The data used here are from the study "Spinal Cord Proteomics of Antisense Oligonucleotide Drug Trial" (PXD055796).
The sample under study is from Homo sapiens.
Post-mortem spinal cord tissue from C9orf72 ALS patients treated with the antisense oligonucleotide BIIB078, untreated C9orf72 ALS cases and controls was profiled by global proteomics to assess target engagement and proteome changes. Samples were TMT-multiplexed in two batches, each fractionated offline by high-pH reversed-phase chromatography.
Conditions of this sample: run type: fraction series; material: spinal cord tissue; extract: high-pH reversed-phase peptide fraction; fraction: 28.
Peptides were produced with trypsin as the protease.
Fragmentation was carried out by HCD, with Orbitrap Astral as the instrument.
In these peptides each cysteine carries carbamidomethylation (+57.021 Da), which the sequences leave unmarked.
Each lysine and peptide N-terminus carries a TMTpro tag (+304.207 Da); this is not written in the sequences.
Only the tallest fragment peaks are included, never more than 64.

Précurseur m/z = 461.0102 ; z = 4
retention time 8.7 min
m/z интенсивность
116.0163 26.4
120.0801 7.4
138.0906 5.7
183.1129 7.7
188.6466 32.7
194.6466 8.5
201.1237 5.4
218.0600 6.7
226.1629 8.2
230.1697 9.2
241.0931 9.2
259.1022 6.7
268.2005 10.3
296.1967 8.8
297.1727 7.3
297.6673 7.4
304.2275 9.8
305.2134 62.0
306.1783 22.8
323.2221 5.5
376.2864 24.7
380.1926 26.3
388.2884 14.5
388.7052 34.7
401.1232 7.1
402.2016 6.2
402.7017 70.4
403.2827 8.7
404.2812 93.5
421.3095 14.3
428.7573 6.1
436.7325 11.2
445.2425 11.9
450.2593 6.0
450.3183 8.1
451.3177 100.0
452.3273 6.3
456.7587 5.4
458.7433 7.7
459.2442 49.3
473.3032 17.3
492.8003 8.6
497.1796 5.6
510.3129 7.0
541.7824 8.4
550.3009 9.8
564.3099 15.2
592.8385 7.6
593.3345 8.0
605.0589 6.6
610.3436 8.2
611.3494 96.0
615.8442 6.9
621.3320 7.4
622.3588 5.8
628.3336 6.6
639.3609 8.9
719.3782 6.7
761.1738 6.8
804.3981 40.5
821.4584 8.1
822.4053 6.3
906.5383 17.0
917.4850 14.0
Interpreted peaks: 451.3177 [y1 +K], 226.1629 [y1^2], 611.3494 [y2 +C], 306.1783 [y2^2], 639.3609 [y9^2], 719.3782 [y10^2 +C], 404.2812 [b1 +V], 564.3099 [b2 +C], 621.3320 [b3 +G], 804.3981 [b5 +S(-18.01)N], 917.4850 [b6 +L], 297.6673 [y2-NH3^2], 906.5383 [y5-H2O], 510.3129 [y6-H2O^2], 376.2864 [a1], 593.3345 [a3], 456.7587 [p-NH3^4], 183.1129 [int. LS-H2O], 201.1237 [int. LS], 218.0600 [int. CG], 241.0931 [int. GS(-18.01)N], 401.1232 [int. CGS(-18.01)N], 305.2134 [cleaved tag]
Peptide call: VCGS(-18.01)NLLSICK
Certainty: probable, 85%
Other candidates: other, outside chance, 15%
Chemical formula: C67[13C]14H139N17[15N]4O22S2
Monoisotopic mass: 1840.0196 Da
Bond coverage: 7 of 10
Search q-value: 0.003
Protein match: Myelin proteolipid protein (PLP1, P60201)
Stretches of unproven order: S4-N5, L7-I9